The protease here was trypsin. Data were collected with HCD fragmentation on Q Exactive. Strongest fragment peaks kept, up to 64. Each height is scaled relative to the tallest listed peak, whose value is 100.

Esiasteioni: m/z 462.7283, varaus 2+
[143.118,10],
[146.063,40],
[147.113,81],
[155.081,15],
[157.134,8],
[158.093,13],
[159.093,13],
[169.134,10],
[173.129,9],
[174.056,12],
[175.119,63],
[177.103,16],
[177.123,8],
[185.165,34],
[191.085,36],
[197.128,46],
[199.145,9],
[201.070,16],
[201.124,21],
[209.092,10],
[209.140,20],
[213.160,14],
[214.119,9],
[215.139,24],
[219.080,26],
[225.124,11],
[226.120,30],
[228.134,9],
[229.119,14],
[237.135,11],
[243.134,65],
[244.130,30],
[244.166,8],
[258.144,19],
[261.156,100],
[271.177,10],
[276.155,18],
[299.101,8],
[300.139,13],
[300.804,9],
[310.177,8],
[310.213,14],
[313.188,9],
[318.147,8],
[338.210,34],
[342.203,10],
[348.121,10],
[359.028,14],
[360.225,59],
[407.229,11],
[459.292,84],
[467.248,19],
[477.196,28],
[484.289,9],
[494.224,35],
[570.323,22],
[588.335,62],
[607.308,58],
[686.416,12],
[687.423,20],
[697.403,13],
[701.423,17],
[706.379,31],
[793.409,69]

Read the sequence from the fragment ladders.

The precursor's neutral mass is 923.442 Da, given m/z 462.7283 and charge 2+.

The y ions, taken from the C-terminus, build up from water plus a proton (19.018):
y1 147.113: +128.095 = K
y2 276.155: +129.042 = E
y 494.224: +218.069 = possibly A + M(+15.99), or M + S (order not shown)
y 607.308: +113.084 = L/I
y 706.379: +99.071 = V
y 793.409: +87.030 = S
Step from the last y ion to MH+: 131.04 = M

Reading the b ions from the N-terminus, with a proton (1.007) as the start:
b2 219.080: +218.073 = possibly A + M(+15.99), or M + S (order not shown)
b3 318.147: +99.067 = V

Putting the steps together: MSVL<218.069>EK. This is not a full sequence. Each L may be isoleucine.

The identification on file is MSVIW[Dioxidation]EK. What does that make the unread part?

Gap 218.069 -> W[Dioxidation] (218.069)
The peptide's calculated mass is 923.442 Da.

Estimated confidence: very likely
Assignments: 147.11: y1, 793.41: y6, 607.31: y4, 191.09: a2, 494.22: y3, 706.38: y5, 477.20: y3-NH3, 219.08: b2, 258.14: y2-H2O, 276.16: y2, 201.07: b2-H2O, 159.09: imm(W), 300.14: b3-H2O, 318.15: b3